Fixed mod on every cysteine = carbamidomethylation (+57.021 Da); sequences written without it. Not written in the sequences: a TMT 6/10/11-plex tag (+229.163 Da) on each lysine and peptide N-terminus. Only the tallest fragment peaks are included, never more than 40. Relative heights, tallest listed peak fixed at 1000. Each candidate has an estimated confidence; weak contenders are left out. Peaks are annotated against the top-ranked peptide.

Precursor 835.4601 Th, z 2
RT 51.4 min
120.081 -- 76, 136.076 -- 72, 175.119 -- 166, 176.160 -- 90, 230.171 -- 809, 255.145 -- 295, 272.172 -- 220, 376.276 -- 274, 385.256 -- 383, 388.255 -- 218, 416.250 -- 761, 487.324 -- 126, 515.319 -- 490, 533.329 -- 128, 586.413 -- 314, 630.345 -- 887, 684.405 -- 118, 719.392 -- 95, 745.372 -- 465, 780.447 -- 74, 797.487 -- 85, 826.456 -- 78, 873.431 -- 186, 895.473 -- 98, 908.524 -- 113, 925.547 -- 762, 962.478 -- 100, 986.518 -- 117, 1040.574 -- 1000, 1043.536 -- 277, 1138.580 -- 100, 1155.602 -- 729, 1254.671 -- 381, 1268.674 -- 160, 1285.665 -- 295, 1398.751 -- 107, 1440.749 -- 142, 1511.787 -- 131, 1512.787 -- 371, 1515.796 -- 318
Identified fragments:
175.119  y1 +R
272.172  y2 +P
385.256  y3 +L
684.405  y6 +GIE
797.487  y7 +L
925.547  y8 +Q
1040.574  y9 +D
1155.602  y10 +N(+0.98)
1254.671  y11 +V
416.250  b1 +W
515.319  b2 +V
630.345  b3 +N(+0.98)
745.372  b4 +D
873.431  b5 +Q
986.518  b6 +L
1043.536  b7 +G
1285.665  b9 +IE
1398.751  b10 +L
255.145  y2-17
908.524  y8-17
1138.580  y10-17
388.255  a1
487.324  a2
826.456  prec-18^2
230.171  whole tag
Rank 1: WVN(+0.98)DQLGIELPR
Confidence: high, 99%
Mods: deamidation on N3; Error: +1.1 ppm; Backbone bonds with an ion: 10 of 11; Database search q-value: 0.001; Observed mass: 1668.906 Da

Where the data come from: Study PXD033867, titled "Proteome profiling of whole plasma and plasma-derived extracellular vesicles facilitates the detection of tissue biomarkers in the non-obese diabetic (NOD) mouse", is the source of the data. The sample derives from Mus musculus. Sample conditions: strain: NOD; fraction: HiRIEF fraction 02. The enzyme used for digestion was trypsin. Measured on Q Exactive HF (HCD).